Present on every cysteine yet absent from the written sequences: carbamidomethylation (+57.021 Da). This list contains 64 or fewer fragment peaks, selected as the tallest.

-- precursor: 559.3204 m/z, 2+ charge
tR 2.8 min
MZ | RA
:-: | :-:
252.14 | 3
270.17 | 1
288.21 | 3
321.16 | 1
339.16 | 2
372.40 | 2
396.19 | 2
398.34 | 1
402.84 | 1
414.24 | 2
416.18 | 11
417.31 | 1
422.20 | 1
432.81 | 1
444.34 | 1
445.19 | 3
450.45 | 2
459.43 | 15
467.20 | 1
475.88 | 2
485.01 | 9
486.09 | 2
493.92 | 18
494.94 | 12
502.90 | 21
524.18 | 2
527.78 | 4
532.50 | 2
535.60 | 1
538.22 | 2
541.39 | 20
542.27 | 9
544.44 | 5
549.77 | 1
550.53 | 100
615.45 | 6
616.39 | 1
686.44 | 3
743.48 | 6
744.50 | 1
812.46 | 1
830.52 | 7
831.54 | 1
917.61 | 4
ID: EASSGAAKKRL, 99%
Mods: none; Error: +1.0 ppm; Bond coverage: 6 of 10; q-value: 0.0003; From protein: Collagen alpha-1(VI) chain (COL6A1, P12109); Location: 929-939; Measured neutral mass: 1116.626 Da
Fragment assignments: y3 or y8 2+ (416.18) | y9 2+ (459.43) | b10 2+ (493.92) | y4 (544.44) | parent-H2O 2+ (550.53) | y5 (615.45) | y5 M+1 (616.39) | y6 (686.44) | y7 (743.48) | y7 M+1 (744.50) | y9 (917.61)

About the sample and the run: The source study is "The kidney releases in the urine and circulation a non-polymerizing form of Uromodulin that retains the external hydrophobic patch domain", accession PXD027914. Sample: Homo sapiens. The sample: method: Orbitrap Fusion Lumos, chymotrypsin digest, CID. Protease for the digest: chymotrypsin. The fragmentation method was CID. Fragment tolerance: 0.5 m/z.